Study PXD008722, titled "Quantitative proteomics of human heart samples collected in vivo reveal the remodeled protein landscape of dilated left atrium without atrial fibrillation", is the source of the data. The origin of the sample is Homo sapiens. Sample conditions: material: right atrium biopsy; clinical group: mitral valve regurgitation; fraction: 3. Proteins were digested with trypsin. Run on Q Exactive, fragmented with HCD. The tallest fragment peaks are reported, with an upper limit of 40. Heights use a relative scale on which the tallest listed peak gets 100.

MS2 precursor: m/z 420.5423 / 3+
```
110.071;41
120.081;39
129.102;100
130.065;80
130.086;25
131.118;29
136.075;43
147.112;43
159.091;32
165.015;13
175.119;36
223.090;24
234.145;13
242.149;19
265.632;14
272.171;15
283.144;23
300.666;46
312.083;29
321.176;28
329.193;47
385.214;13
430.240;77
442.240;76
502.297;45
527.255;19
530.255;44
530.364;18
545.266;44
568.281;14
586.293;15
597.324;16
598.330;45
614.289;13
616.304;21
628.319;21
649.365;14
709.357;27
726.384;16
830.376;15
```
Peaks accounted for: 159.09 imm. W, 175.12 y1, 272.17 y2, 329.19 y3, 430.24 y4, 442.24 b4, 527.26 y5-H2O, 545.27 y5, 614.29 y6-H2O, 628.32 b5, 830.38 b7
Sequences that fit:
#1 LRGDWSDTGPR (confidence 99%)
Mods: none
Mass error: -0.3 ppm
Cleavages seen: 7 of 10
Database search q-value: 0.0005
From protein: DDB1- and CUL4-associated factor 6 (DCAF6, Q58WW2)
Position in protein: 312-322
Species: Homo sapiens
Neutral mass: 1258.605 Da
Stretches of unproven order: L1-D4